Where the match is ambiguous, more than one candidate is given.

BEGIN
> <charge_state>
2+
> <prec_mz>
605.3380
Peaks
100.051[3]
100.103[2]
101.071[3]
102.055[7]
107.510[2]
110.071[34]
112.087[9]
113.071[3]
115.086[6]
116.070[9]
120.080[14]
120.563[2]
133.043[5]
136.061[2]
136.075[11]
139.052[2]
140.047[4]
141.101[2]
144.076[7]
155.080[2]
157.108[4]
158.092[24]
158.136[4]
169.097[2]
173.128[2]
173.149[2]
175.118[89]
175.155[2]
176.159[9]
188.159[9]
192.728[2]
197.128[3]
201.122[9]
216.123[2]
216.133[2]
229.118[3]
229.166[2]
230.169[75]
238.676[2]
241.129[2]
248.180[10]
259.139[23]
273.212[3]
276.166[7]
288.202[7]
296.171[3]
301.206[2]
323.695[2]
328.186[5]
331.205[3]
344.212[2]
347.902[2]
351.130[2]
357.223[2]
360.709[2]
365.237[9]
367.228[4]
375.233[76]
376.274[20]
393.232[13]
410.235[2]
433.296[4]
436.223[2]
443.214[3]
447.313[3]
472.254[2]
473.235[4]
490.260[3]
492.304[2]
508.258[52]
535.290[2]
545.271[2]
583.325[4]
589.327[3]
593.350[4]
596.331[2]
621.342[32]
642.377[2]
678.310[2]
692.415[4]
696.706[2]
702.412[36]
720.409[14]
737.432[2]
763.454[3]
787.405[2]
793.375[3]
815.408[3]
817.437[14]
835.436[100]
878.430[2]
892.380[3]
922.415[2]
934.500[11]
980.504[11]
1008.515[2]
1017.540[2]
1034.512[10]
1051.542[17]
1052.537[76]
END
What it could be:
#1 [+229.1629]-YDLVDVTR (confidence 99%)
Precursor error: +0.9 ppm; Intensity explained: 64%; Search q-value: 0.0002; From protein: Alpha-N-acetylglucosaminidase (NEMVEDRAFT_v1g89359, A7RQ06); Residues: 496-503; Organism: Nematostella vectensis; Measured neutral mass: 1208.661 Da
Labelled peaks: 112.087: imm R-NH3 | 136.075: imm Y | 157.108: y1-H2O | 158.092: y1-NH3 | 173.128: internal-VT-CO | 175.118: y1 | 201.122: internal-VT | 229.118: internal-DL | 230.169: cleaved tag | 259.139: y2-NH3 | 276.166: y2 | 328.186: internal-DLV | 357.223: y3-H2O | 365.237: a1 | 375.233: y3 | 393.232: b1 | 443.214: internal-DLVD | 472.254: y4-H2O | 473.235: y4-NH3 | 490.260: y4 | 508.258: b2 | 589.327: y5 | 593.350: a3 | 596.331: prec-H2O 2+ | 621.342: b3 | 692.415: a4 | 702.412: y6 | 720.409: b4 | 817.437: y7 | 835.436: b5 | 934.500: b6 | 1017.540: b7-H2O

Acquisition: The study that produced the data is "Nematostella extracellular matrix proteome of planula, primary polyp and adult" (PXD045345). Derived from Nematostella vectensis. The proteins were cleaved with trypsin. Instrument for these spectra: Q Exactive.